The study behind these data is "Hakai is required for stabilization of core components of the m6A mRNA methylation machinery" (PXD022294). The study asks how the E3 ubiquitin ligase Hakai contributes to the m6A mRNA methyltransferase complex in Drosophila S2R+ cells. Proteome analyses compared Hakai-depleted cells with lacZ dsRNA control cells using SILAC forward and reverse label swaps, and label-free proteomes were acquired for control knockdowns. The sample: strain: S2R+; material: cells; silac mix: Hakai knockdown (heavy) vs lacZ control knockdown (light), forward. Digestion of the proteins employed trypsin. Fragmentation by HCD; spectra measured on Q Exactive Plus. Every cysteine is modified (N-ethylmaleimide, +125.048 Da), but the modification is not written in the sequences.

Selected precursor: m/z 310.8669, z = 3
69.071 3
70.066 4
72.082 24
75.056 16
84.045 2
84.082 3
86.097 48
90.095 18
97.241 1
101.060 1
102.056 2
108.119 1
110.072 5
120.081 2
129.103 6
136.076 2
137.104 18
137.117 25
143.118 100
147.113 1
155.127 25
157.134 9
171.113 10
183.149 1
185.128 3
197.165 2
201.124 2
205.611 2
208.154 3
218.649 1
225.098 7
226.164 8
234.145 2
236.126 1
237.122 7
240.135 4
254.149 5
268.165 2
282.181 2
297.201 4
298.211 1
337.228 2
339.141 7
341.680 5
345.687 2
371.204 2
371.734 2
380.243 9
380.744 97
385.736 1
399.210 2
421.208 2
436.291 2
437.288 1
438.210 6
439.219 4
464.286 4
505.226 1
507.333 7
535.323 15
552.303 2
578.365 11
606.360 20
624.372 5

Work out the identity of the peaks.
155.127 -> y1 +K(+8.01); 226.164 -> y2 +A; 297.201 -> y3 +A; 507.333 -> y5 +PI; 337.228 -> y6(2+) +R(+10.01); 380.744 -> y7(2+) +S; 437.288 -> y8(2+) +I; 171.113 -> b2 +GI; 137.117 -> y1-H2O; 208.154 -> y2-H2O; 371.734 -> y7-H2O(2+); 240.135 -> b3-H2O; 143.118 -> a2; 157.134 -> int. IA-CO; 185.128 -> int. IA; 201.124 -> int. IS; 254.149 -> int. SR(+10.01); 282.181 -> int. PIA; 464.286 -> int. ISR(+10.01)P; 70.066 -> P immonium; 86.097 -> L/I immonium

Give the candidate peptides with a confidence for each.
GISR(+10.01)PIAAK(+8.01)
Probability correct: 99%